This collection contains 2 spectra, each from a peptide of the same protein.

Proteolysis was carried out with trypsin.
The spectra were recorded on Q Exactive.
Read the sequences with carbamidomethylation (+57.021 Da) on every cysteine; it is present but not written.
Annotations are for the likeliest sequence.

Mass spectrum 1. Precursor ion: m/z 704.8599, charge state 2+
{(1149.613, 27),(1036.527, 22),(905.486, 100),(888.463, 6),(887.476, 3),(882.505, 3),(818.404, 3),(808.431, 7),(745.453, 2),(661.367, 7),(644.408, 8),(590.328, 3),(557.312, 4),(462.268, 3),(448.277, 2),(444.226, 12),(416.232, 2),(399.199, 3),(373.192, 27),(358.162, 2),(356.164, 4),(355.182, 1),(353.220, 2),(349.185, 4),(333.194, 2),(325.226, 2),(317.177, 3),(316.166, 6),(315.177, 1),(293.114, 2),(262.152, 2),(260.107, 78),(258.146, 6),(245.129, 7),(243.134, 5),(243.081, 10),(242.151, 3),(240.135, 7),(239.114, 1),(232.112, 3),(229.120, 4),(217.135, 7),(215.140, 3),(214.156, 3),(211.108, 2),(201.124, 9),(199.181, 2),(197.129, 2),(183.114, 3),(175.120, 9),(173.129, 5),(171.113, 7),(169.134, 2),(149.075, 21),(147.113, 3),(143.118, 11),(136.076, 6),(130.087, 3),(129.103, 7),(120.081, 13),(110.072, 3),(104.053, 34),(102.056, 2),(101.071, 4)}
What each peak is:
y(1)+: 175.120
y(2)+: 262.152
y(3)+: 349.185
y(4)+: 462.268
y(5)+: 590.328
y(6)+: 661.367
y(7)+: 808.431
y(8)+: 905.486
y(9)+: 1036.527
y(10)+: 1149.613
b(2)+: 260.107
b(3)+: 373.192
y(8)-H2O+: 887.476
y(8)-NH3+: 888.463
b(2)-NH3+: 243.081
b(3)-H2O+: 355.182
b(3)-NH3+: 356.164
a(2)+: 232.112
internal-IS-CO: 173.129
internal-IS-H2O: 183.114
internal-IS: 201.124
internal-QL-CO: 214.156
internal-PF-CO: 217.135
internal-QL: 242.151
internal-PF: 245.129
internal-PFA: 316.166
internal-PFAQ: 444.226
internal-PFAQI: 557.312
imm(Q): 101.071
imm(M): 104.053
imm(F): 120.081
Assignment: MQLMPFAQISSR (0.99)
Probable co-eluting peptide: GLSLIEVEYEVHTPVSTIK (3+, m/z 705.39): y(1)+ 147.113, b(2)+ 171.113, b(3)+ 258.146, y(4)+ 448.277, y(7)+ 745.453, y(8)+ 882.505

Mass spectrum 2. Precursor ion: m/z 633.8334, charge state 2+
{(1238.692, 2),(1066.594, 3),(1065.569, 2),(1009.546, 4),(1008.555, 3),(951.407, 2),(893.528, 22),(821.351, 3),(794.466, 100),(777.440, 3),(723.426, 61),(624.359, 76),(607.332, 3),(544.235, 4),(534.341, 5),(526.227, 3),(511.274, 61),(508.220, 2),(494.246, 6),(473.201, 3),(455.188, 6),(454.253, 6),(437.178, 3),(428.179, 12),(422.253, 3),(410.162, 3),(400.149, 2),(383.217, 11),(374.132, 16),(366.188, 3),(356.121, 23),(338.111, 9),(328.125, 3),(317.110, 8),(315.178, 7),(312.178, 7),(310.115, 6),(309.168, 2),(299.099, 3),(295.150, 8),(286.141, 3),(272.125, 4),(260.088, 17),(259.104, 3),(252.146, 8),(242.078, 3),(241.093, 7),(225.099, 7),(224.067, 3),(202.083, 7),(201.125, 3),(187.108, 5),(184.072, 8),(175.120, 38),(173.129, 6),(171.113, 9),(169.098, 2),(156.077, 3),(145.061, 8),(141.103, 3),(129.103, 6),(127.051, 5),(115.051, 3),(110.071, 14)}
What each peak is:
y(1)+: 175.120
y(2)+: 312.178
y(3)+: 383.217
y(4)+: 454.253
y(5)+: 511.274
y(6)+: 624.359
y(7)+: 723.426
y(8)+: 794.466
y(9)+: 893.528
y(10)+: 1008.555
b(2)+: 115.051
b(3)+: 202.083
b(4)+: 259.104
b(5)+: 374.132
b(6)+: 473.201
b(7)+: 544.235
y(2)-NH3+: 295.150
y(3)-NH3+: 366.188
y(5)-NH3+: 494.246
y(6)-NH3+: 607.332
y(8)-NH3+: 777.440
b(3)-H2O+: 184.072
b(4)-H2O+: 241.093
b(5)-H2O+: 356.121
b(6)-H2O+: 455.188
b(7)-H2O+: 526.227
internal-GS-H2O: 127.051
internal-GS: 145.061
internal-VA: 171.113
internal-SGD-H2O: 242.078
internal-SGD: 260.088
internal-GDV: 272.125
internal-DVA: 286.141
internal-GSGD: 317.110
imm(H): 110.071
Assignment: GGSGDVAVLGAAHR (0.99)

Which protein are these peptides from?
Citrate-sodium symporter (FUT82_10120, A0A0B7H358, Treponema phagedenis).

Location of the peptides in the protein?
GGSGDVAVLGAAHR (416-429), MQLMPFAQISSR (430-441).

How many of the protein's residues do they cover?
Residues covered: 26; residues in the protein: 459; coverage: 6%.